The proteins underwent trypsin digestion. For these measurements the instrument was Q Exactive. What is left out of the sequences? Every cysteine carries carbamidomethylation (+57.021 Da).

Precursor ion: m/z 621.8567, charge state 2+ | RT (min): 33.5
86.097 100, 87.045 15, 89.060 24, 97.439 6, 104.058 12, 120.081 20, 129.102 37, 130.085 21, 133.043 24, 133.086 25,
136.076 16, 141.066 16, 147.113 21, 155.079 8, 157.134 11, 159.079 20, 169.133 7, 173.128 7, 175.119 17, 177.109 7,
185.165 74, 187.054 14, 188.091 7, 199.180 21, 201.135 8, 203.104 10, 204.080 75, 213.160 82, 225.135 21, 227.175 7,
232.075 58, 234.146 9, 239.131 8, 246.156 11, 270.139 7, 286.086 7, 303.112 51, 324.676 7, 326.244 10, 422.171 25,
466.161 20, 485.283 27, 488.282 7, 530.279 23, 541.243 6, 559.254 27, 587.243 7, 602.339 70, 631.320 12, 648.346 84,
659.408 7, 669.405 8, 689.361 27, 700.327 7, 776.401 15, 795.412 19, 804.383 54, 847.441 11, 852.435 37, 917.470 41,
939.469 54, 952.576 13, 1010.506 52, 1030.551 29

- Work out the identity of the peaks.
  147.113 is y(1) +K; 488.282 is y(5); 689.361 is y(7) +SN; 804.383 is y(8) +D; 917.470 is y(9) +I; 1030.551 is y(10) +I; 213.160 is b(2) +IV; 326.244 is b(3) +I; 129.102 is y(1)-H2O; 130.085 is y(1)-NH3; 185.165 is a(2); 86.097 is imm. L/I

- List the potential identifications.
    IVIIDSNGNVAK [high, 99%]

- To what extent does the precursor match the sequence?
  The m/z calculates to 621.8563, so the error is +0.7 ppm.

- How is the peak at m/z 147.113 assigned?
  m/z 147.113 is y(1): the last residue (K), charge 1+.